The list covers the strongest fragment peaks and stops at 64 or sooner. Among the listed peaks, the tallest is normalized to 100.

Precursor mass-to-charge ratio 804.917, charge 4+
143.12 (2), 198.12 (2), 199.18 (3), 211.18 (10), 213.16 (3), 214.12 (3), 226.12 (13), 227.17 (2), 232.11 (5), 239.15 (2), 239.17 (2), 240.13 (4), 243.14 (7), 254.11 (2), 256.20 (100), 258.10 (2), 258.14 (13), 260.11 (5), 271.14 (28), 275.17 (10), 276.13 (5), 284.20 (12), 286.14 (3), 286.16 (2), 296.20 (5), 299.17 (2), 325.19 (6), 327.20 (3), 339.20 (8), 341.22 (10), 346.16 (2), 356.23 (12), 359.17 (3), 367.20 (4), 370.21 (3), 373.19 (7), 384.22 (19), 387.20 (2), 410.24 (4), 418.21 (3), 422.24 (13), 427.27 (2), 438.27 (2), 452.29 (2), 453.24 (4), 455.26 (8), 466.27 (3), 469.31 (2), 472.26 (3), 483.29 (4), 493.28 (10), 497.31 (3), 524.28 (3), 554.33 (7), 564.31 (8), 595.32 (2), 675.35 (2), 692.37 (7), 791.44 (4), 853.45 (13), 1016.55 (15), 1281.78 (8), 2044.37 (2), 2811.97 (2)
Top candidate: (cam)-LLGNVLVC(cam)VLAHHFGHDFNPQVQAAFQK, probability 40%
Precursor neutral mass: 3215.639 Da
Peak annotations: {"a1": 143.12, "int(PQ-CO)": 198.12, "int(VL)": 213.16, "int(NV)": 214.12, "int(PQ)": 226.12, "int(VC(cam)-CO)": 232.11, "a2": 256.20, "y2-NH3": 258.14, "int(VC(cam))": 260.11, "int(GNV)": 271.14, "y2": 275.17, "int(FQ)": 276.13, "b2": 284.20, "int(VQA)": 299.17, "int(PQV)": 325.19, "int(NVL)": 327.20, "b3": 341.22, "int(AHH)": 346.16, "int(VC(cam)V)": 359.17, "int(VQAA)": 370.21, "int(LVC(cam))": 373.19, "int(LGNV)": 384.22, "int(QAAF)": 418.21, "y3": 422.24, "a4": 427.27, "int(PQVQ)": 453.24, "b4": 455.26, "int(VLVC(cam))": 472.26, "y4": 493.28, "int(PQVQA)": 524.28, "b5": 554.33, "y5": 564.31, "int(PQVQAA)": 595.32, "y6-NH3": 675.35, "y6": 692.37, "y7": 791.44, "y9": 1016.55}

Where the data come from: Recorded for this sample: extract: tryptic peptide digest. The digesting enzyme was trypsin. The mass spectrometer used for acquisition was timsTOF HT.